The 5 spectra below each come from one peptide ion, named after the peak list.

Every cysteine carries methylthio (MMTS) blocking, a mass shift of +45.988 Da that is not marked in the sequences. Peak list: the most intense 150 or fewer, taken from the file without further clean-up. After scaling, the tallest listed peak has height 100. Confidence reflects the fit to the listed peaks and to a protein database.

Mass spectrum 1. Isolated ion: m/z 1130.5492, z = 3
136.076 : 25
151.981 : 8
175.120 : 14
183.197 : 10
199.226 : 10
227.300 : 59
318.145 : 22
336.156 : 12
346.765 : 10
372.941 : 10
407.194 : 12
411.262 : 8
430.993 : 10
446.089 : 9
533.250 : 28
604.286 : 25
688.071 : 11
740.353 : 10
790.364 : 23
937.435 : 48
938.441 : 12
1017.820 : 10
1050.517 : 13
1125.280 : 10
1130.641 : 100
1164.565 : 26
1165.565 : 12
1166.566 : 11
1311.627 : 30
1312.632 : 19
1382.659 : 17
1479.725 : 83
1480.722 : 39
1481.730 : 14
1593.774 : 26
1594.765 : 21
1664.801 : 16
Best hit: ATYATSDFTLLELNNAANPAFNLFWAGWDR (90%)
Monoisotopic mass: 3388.6153 Da | Intensity explained: 67% | Bonds covered: 14 of 29 | Precursor neutral mass: 3388.626 Da
Assignments: y12 at 1479.725; y7 at 937.435; y12 13C at 1480.722; y10 at 1311.627; y4 at 533.250; y9 at 1164.565; y13 at 1593.774; y5 at 604.286; imm Y at 136.076; y6 at 790.364; b3-H2O at 318.145; y13 13C at 1594.765; y10 13C at 1312.632; y11 at 1382.659; y14 at 1664.801; y12 13C2 at 1481.730; y1 at 175.120; y8 at 1050.517; b3 at 336.156; b4 at 407.194; y9 13C at 1165.565; y7 13C at 938.441; y9 13C2 at 1166.566

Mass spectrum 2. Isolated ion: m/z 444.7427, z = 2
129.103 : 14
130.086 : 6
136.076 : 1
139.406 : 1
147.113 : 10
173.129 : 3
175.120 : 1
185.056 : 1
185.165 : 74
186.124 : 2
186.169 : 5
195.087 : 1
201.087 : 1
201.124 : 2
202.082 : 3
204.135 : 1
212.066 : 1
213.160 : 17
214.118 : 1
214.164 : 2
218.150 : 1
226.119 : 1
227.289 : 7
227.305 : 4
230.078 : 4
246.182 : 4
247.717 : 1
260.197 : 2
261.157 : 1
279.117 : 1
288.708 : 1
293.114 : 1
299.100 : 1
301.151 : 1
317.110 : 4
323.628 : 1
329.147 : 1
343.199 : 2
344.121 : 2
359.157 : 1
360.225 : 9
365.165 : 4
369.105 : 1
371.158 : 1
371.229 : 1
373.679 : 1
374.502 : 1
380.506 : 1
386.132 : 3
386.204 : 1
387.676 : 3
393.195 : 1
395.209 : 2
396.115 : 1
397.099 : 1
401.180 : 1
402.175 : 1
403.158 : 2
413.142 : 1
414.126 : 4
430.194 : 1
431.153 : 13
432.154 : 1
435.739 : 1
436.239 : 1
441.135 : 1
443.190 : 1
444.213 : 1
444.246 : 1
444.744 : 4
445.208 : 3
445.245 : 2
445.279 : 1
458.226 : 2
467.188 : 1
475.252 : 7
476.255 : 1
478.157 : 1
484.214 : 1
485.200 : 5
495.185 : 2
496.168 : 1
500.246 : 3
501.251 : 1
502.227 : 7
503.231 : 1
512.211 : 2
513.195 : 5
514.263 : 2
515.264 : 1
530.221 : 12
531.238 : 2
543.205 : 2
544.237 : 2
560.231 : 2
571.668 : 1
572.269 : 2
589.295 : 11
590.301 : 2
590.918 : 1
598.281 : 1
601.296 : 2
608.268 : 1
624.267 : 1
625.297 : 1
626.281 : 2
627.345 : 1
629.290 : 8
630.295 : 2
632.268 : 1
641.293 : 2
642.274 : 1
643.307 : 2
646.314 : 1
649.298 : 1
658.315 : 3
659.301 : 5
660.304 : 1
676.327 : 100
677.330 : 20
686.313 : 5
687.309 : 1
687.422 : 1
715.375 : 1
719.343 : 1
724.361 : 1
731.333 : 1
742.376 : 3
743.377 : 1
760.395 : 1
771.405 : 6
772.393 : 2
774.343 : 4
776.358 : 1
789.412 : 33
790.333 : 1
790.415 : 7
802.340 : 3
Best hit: VLSNDNVK (99%)
Monoisotopic mass: 887.4712 Da | Intensity explained: 72% | Bonds covered: 7 of 7 | Precursor neutral mass: 887.471 Da
Assignments: y6 at 676.327; a2 at 185.165; y7 at 789.412; y6 13C at 677.330; b2 at 213.160; y1-H2O at 129.103; internal SNDN at 431.153; y5 at 589.295; y1 at 147.113; y3 at 360.225; y7 13C at 790.415; y4 at 475.252; y7-H2O at 771.405; y1-NH3 at 130.086; a2 13C at 186.169; y6-NH3 at 659.301; internal SND at 317.110; precursor^2+ at 444.744; y2 at 246.182; internal ND at 230.078; internal SN at 202.082; internal LS-CO at 173.129; y6-H2O at 658.315; b7 at 742.376; precursor^2+ 13C at 445.245; y3-NH3 at 343.199; y4-NH3 at 458.226; b6-NH3 at 626.281; internal NDN at 344.121; y5-NH3 at 572.269; b6 at 643.307; y5 13C at 590.301; internal LS at 201.124; y7^2+ at 395.209; b2 13C at 214.164; internal NV-CO at 186.124; precursor-H2O^2+ at 435.739; y7-H2O^2+ at 386.204; internal SNDN 13C at 432.154; y6-NH3 13C at 660.304; b7 13C at 743.377; internal NDNV at 443.190; b6-H2O at 625.297; internal LSND at 430.194; internal DNV at 329.147; precursor-H2O^2+ 13C at 436.239; y4 13C at 476.255; b7-H2O at 724.361; internal SND-H2O at 299.100; internal NV at 214.118

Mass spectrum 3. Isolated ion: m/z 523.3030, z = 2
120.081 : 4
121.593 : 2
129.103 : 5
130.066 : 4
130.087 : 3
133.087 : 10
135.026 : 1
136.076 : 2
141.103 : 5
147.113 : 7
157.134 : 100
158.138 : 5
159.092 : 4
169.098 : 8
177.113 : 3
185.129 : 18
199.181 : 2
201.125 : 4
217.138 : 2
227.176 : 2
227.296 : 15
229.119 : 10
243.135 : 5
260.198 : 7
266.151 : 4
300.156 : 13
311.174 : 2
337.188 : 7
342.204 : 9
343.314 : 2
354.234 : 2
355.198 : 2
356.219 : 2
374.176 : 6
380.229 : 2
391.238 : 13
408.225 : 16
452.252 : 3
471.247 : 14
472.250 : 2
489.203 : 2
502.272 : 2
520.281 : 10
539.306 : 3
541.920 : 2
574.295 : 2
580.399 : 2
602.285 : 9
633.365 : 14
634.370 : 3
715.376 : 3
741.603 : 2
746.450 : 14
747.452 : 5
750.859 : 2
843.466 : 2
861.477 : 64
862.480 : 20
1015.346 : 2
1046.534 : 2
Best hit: AIDLLEMLK (99%)
Monoisotopic mass: 1044.5889 Da | Intensity explained: 74% | Bonds covered: 7 of 8 | Precursor neutral mass: 1044.591 Da
Assignments: a2 at 157.134; y7 at 861.477; y7 13C at 862.480; b2 at 185.129; internal DLLE at 471.247; y6 at 746.450; y5 at 633.365; y3 at 391.238; b3 at 300.156; internal ID at 229.119; y4 at 520.281; internal IDL at 342.204; y1 at 147.113; y2 at 260.198; internal LEM at 374.176; internal LE at 243.135; y1-H2O at 129.103; a2 13C at 158.138; y6 13C at 747.452; internal ID-CO at 201.125; y5 13C at 634.370; y1-NH3 at 130.087; internal LLE at 356.219; internal DLLE 13C at 472.250; internal LL at 227.176; y7-H2O at 843.466; y4-H2O at 502.272; internal LL-CO at 199.181

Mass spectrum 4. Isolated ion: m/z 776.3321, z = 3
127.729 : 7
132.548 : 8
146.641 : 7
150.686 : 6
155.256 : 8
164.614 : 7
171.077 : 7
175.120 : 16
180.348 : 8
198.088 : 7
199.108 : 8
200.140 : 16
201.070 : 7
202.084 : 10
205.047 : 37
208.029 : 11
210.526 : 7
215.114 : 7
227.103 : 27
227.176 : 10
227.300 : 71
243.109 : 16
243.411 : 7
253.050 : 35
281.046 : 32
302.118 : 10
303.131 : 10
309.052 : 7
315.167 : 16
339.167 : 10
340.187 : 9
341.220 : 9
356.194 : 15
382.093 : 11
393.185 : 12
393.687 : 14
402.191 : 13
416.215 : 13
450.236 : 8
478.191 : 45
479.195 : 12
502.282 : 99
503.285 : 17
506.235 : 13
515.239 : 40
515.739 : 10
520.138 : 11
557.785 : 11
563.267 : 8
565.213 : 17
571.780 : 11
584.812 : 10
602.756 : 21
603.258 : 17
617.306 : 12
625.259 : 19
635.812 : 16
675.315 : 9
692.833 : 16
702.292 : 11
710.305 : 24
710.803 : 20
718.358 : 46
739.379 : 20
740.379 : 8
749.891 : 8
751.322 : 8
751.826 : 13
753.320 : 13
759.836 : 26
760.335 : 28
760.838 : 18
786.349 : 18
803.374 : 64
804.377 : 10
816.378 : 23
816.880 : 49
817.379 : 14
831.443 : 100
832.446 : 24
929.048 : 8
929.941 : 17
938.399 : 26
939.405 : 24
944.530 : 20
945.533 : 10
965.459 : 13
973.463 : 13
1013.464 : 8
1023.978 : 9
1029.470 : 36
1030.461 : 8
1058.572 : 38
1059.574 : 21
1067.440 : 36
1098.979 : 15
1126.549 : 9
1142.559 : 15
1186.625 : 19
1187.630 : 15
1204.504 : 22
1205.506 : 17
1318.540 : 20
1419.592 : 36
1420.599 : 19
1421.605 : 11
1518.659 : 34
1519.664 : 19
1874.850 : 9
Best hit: MCTSNLIVTNHEGQQFPGCR (99%)
Monoisotopic mass: 2325.9785 Da | Intensity explained: 36% | Bonds covered: 14 of 19 | Precursor neutral mass: 2325.974 Da
Assignments: y4 at 478.191; y9 at 1067.440; y12 at 1419.592; a2 at 253.050; y13 at 1518.659; b2 at 281.046; y13^2+ 13C at 760.335; y13^2+ at 759.836; y8 at 938.399; y8 13C at 939.405; y12^2+ at 710.305; y14^2+ at 816.378; y10 at 1204.504; y10^2+ at 602.756; y12^2+ 13C at 710.803; y11 at 1318.540; y12 13C at 1420.599; y13 13C at 1519.664; y5 at 625.259; y13^2+ 13C2 at 760.838; y16^2+ at 929.941; y10^2+ 13C at 603.258; y10 13C at 1205.506; y1 at 175.120; internal SNL at 315.167; y6 at 753.320; internal TSNL at 416.215; y17^2+ at 973.463; y13-NH3^2+ 13C at 751.826; y4 13C at 479.195; b3 at 382.093; y12 13C2 at 1421.605; internal TSN at 303.131; y18^2+ at 1023.978; internal NLI at 341.220; y13-NH3^2+ at 751.322

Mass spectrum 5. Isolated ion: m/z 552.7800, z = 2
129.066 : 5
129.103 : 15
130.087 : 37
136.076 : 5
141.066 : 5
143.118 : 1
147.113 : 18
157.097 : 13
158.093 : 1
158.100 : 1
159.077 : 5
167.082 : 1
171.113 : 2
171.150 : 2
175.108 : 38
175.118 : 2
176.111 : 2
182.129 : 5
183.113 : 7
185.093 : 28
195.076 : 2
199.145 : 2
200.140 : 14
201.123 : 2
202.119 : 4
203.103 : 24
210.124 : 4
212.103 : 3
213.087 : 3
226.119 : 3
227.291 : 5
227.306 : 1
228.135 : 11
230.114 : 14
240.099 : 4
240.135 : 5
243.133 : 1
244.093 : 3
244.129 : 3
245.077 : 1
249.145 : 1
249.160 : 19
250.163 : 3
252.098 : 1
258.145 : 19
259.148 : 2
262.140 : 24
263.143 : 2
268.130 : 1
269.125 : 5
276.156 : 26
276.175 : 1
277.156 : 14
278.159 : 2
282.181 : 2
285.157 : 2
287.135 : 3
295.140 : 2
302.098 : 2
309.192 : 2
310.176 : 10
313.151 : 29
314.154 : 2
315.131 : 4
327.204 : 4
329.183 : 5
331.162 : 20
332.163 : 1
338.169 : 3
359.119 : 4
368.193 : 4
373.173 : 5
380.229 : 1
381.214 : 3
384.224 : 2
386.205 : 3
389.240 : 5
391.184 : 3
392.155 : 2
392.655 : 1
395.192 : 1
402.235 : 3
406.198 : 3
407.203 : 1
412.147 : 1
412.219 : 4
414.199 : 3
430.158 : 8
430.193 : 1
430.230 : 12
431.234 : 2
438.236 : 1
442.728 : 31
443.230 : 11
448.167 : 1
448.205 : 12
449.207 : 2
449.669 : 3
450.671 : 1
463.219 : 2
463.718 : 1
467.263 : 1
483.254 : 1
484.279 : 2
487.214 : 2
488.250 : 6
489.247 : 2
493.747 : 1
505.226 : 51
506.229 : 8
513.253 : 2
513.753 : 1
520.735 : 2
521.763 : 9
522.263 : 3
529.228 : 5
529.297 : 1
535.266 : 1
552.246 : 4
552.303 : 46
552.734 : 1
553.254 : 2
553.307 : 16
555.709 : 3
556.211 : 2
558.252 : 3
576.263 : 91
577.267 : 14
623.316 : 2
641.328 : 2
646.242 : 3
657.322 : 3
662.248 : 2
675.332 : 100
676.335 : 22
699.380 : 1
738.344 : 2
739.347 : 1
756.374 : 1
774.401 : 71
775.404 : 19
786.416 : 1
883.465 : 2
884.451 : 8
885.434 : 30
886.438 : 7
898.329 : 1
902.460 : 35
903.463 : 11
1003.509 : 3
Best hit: TTQVVAGGEDK (99%)
Monoisotopic mass: 1103.5459 Da | Intensity explained: 71% | Bonds covered: 10 of 10 | Precursor neutral mass: 1103.545 Da
Assignments: y7 at 675.332; y6 at 576.263; y8 at 774.401; y5 at 505.226; a2 at 175.108; y1-NH3 at 130.087; y9 at 902.460; y9-H2O^2+ at 442.728; y9-NH3 at 885.434; b3-H2O at 313.151; b2-H2O at 185.093; b2 at 203.103; y2 at 262.140; y7 13C at 676.335; b3 at 331.162; y8 13C at 775.404; y1 at 147.113; y1-H2O at 129.103; internal QV-CO at 200.140; internal TQ at 230.114; y6 13C at 577.267; y4 at 448.205; b4 at 430.230; y9 13C at 903.463; y9-H2O^2+ 13C at 443.230; internal QV at 228.135; y5 13C at 506.229; y9-H2O at 884.451; y9-NH3 13C at 886.438; internal AG at 129.066; internal TQV at 329.183; y3-H2O at 373.173; internal TQ-CO at 202.119; internal QVV at 327.204; b4-H2O at 412.219; internal GGED at 359.119; internal AGGE at 315.131; y7^2+ at 338.169; y2-H2O at 244.129; y3 at 391.184; internal TQ-H2O at 212.103; y10 at 1003.509; a4 at 402.235; internal GGE at 244.093; y7-H2O at 657.322; y6-H2O at 558.252; internal GED at 302.098; y5-H2O at 487.214; y2 13C at 263.143; b4 13C at 431.234; internal VV at 199.145; b3-H2O 13C at 314.154; internal VA at 171.113; internal VAGG at 285.157; y4 13C at 449.207; a2 13C at 176.111; internal VV-CO at 171.150; y4-H2O at 430.193; b3 13C at 332.163; internal VA-CO at 143.118; b5 at 529.297; internal ED at 245.077; y10-NH3^2+ at 493.747

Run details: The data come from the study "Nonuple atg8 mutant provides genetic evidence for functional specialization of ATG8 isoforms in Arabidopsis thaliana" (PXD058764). The sample comes from Arabidopsis thaliana. Experimental condition: strain: Col-0; material: seedlings, 7-day-old; extract: streptavidin pull-down of biotinylated proteins, on-bead trypsin digest. The enzyme used for digestion was trypsin. Data were collected with HCD fragmentation on Orbitrap Exploris 480.